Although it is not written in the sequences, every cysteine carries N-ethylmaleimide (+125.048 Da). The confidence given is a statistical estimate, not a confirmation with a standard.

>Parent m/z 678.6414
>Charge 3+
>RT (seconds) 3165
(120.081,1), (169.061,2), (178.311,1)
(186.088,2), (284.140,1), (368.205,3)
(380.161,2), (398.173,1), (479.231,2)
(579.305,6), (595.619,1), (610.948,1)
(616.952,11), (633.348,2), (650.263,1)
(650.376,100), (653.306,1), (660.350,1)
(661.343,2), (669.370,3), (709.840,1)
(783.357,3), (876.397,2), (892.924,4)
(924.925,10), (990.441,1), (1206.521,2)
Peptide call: GQPWM(+15.99)IVTDHNYGEGSAR, very likely
PTMs: oxidation on M5; Elemental formula: C87H128N26O29S; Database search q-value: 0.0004; Neutral mass: 2032.902 Da
Assigned peaks: 990.441: y9+; 1206.521: y11+; 709.840: y13++; 783.357: y14++; 876.397: y15++; 924.925: y16++; 616.952: y16+++; 186.088: b2+; 892.924: y16-CH4SO++; 169.061: b2-NH3+

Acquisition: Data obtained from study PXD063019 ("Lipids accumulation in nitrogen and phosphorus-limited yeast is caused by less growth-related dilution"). The study's record names Yarrowia lipolytica and Rhodotorula toruloides. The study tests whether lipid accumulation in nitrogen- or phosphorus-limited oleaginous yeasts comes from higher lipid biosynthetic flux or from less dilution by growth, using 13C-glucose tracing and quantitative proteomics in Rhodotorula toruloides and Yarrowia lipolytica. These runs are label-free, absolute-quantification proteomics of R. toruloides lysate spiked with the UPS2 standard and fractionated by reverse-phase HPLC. Experimental condition: strain: IFO0880; material: cells; method: label-free data-dependent acquisition, Orbitrap Fusion Lumos. Peptides were produced with trypsin as the protease. Fragmented using HCD.